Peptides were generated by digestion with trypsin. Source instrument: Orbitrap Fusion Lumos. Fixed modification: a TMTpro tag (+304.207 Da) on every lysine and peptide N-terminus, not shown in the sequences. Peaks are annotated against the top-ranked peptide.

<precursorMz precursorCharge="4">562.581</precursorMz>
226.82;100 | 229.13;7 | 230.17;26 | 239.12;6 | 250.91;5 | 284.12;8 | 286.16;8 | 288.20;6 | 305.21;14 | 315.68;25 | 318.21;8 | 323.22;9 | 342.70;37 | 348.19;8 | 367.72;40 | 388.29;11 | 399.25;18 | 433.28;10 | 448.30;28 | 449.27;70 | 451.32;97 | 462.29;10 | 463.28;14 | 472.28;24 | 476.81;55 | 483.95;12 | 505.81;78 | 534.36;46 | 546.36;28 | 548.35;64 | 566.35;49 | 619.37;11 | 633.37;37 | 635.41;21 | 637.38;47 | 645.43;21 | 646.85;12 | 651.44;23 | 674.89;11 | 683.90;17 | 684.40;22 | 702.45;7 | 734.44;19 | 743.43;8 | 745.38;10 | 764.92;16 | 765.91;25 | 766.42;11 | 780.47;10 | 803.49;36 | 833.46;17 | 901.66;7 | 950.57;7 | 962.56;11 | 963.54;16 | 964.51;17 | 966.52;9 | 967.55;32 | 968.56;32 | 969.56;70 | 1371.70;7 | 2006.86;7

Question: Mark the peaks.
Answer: intact tag = 305.21, b3 2+ = 448.30, y1 = 451.32, b4 2+ = 476.81, b7 2+ = 633.37, y3 = 651.44, b8-H2O 2+ = 674.89, b8 2+ = 683.90, b8 2+ isotope = 684.40, y4 = 780.47, b11-H2O 2+ = 833.46

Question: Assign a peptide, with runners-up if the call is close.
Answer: TGKGPSETTESLK
Confidence: confident